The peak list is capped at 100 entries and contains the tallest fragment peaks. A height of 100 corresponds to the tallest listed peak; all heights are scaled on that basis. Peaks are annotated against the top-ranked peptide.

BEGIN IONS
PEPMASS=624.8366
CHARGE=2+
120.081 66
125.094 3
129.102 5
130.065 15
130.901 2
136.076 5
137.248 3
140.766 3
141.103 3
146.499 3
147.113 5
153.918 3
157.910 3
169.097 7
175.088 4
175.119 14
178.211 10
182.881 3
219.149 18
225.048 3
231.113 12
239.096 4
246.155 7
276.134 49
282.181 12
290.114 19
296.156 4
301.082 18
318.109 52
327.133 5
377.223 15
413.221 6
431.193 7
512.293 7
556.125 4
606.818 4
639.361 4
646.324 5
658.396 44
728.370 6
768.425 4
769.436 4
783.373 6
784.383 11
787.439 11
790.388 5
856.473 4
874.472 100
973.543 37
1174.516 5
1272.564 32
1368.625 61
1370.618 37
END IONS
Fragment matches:
y1 +K	147.113
y3 +MV	377.223
y6 +PAI	658.396
y7 +E	787.439
y8 +S	874.472
y9 +V	973.543
b3 +GAF	276.134
y1-H2O	129.102
y7-H2O	769.436
internal-PA-CO	141.103
internal-PA	169.097
internal-PAI	282.181
internal-PAIM	413.221
internal-PAIMV	512.293
immonium F	120.081
Sequence: GAFVSEPAIMVK, probability 99%
Elemental formula: C57H93N13O16S
Calculated monoisotopic mass: 1247.6584 Da
Mass error: +0.2 ppm
Matched intensity: 48%
Order not fixed by the main ion series: G1-F3, P7-I9, M10-V11

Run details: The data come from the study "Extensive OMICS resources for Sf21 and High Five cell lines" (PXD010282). Species listed for the study: Spodoptera frugiperda and Trichoplusia ni. Sample conditions: strain: High Five; material: cells; extract: tryptic peptides, high pH reversed-phase prefractionated; method: MaxQuant Andromeda peak list, HCD FTMS. Digestion: trypsin. Where isotope peaks gave a fragment's charge, it was converted to its singly charged m/z.